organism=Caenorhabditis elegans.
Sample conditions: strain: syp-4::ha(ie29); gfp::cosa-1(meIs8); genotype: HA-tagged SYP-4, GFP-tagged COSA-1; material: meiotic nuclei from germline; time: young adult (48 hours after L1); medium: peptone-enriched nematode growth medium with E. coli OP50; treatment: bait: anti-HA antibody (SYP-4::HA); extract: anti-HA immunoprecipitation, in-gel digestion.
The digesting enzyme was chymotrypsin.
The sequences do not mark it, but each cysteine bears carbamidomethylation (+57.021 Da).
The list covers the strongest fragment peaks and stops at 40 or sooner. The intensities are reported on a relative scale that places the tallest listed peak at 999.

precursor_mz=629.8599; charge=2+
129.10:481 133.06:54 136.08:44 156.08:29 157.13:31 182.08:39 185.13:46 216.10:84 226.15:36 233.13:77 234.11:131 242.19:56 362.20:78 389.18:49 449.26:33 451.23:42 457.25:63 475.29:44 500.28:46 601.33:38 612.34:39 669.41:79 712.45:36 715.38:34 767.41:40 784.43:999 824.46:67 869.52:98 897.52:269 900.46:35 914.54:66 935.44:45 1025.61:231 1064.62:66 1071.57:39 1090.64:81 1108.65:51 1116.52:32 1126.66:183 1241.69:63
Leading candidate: KRGDLVDIKTN, very strong
Modified residues: none
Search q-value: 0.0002
Protein's organism: Caenorhabditis elegans
Measured neutral mass: 1257.705 Da
Cleavage: one end was not made by the enzyme
Interpreted peaks:
- y1, 133.06
- y2-H2O, 216.10
- y2, 234.11
- int IK, 242.19
- y3, 362.20
- b8++, 449.26
- b4, 457.25
- y4, 475.29
- b6, 669.41
- b7-NH3, 767.41
- b7, 784.43
- a8, 869.52
- b8, 897.52
- b9, 1025.61
- b10-H2O, 1108.65
- b10, 1126.66